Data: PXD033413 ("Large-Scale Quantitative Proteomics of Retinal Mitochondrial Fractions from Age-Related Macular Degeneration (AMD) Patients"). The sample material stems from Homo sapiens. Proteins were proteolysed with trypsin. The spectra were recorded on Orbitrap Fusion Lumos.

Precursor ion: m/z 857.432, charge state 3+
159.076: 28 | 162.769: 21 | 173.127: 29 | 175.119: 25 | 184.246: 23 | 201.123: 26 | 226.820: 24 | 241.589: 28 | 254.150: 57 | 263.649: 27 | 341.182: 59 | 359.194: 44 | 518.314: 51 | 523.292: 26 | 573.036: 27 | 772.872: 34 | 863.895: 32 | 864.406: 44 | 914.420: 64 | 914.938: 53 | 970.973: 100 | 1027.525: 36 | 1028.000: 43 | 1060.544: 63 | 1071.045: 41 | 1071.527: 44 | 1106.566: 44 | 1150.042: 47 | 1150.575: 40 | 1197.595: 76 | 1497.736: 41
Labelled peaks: 175.119 y1 +R | 518.314 y4 +LVM | 1060.544 y9 | 1197.595 y10 +H | 1497.736 y13 +NGE | 863.895 y15²⁺ +TQ | 914.420 y16²⁺ +T | 970.973 y17²⁺ +L | 1027.525 y18²⁺ +I | 1071.045 y19²⁺ +S | 1106.566 y20²⁺ +A | 159.076 b2 +AS | 359.194 b4 +IS | 254.150 b3-H2O | 341.182 b4-H2O | 173.127 internal SI-CO | 201.123 internal SI
Likeliest peptide: ASISASILTTQNGEHNALEDLVMR - high
Modified residues: none; Formula: C107H180N32O39S; Bonds covered: 12 of 23; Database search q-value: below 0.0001; Organism: Homo sapiens; Neutral mass: 2569.274 Da; Stretches of unproven order: A1-S2, I3-S4, T10-Q11, N12-E14, N16-D20, L21-M23